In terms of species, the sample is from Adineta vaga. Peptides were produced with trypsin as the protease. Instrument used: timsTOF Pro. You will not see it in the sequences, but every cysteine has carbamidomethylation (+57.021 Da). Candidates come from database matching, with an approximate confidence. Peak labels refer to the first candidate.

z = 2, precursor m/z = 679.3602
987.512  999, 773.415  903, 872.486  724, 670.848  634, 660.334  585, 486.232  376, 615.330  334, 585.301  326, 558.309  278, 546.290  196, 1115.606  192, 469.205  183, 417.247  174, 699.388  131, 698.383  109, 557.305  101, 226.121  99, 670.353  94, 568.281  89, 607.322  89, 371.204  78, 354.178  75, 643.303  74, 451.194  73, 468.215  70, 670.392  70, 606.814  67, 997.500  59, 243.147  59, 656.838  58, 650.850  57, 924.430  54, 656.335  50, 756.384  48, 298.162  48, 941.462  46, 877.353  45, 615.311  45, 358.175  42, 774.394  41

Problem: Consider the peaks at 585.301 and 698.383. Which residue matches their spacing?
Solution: Measured gap 113.082 versus residue mass 113.084: a match to leucine or isoleucine (L/I).

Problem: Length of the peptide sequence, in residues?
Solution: Number of residues: 12.

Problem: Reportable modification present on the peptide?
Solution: None.

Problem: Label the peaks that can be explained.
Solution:
y3 417.247
y4 546.290
y5 660.334
y6 773.415
y7 872.486
y8 987.512
y9 1115.606
y9^2 558.309
y10^2 615.330
y11^2 650.850
b4 371.204
b5 486.232
b6 585.301
b7 698.383
b9 941.462
y5-NH3 643.303
y6-NH3 756.384
y10-NH3^2 606.814
b4-NH3 354.178
b5-NH3 469.205
a6 557.305
a7 670.392
precursor-H2O^2 670.353
precursor-NH3^2 670.848
internal-NK 243.147
internal-NKD 358.175

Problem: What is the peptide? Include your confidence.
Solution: GANKDVLNEIER - 99%

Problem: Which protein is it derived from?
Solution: T-complex protein 1 subunit gamma (EDS130_LOCUS12986, A0A814BN52, Adineta ricciae), residues 384 to 395 (shared; other genes: 11).

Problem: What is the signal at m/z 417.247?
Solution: The signal at m/z 417.247 corresponds to y3, namely the last 3 residues (IER), charge 1+.

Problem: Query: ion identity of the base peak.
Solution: The signal at m/z 987.512 corresponds to y8, namely the last 8 residues (DVLNEIER), charge 1+.

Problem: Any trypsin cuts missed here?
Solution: Missed sites: 1, after K4.